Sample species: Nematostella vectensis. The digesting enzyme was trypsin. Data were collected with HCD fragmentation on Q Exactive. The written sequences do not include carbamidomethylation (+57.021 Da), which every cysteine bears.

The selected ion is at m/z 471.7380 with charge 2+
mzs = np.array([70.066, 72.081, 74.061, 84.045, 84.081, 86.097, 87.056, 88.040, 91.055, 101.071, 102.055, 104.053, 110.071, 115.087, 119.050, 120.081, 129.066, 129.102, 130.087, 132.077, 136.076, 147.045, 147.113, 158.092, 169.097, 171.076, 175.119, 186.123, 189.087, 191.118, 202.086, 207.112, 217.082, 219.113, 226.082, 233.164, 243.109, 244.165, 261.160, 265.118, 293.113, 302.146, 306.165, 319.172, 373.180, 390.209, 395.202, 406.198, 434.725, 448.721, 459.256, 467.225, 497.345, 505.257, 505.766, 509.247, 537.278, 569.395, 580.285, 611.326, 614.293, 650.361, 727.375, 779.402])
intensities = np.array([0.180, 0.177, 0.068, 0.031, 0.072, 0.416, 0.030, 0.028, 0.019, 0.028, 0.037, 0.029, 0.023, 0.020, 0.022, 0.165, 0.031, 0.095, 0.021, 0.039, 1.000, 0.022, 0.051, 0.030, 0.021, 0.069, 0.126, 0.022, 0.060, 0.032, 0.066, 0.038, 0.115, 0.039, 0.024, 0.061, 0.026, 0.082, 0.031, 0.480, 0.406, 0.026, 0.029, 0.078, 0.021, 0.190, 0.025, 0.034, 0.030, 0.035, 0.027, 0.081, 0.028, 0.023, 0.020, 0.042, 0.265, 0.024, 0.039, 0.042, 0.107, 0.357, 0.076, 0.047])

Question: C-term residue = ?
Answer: R = arginine.

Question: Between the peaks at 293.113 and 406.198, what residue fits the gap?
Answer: Gap: 113.085 | Match: leucine or isoleucine (L/I) | Residue mass: 113.084

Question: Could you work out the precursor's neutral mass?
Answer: Take the m/z, subtract 1.00728, multiply what remains by 2, and you get 941.461 Da.

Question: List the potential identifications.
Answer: YELFAGSR (99%)

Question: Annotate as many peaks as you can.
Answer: 136.076 (Y immonium), 265.118 (a2), 86.097 (L/I immonium), 293.113 (b2), 650.361 (y6), 537.278 (y5), 390.209 (y4), 120.081 (F immonium), 175.119 (y1), 319.172 (y3), 233.164 (int. LF-CO), 779.402 (y7), 219.113 (int. FA), 102.055 (E immonium), 406.198 (b3), 191.118 (int. FA-CO), 84.045 (E-H2O immonium), 129.066 (int. AG), 261.160 (int. LF), 158.092 (y1-NH3), 101.071 (int. AG-CO), 302.146 (y3-NH3), 373.180 (y4-NH3)

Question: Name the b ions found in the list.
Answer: b2 and b3.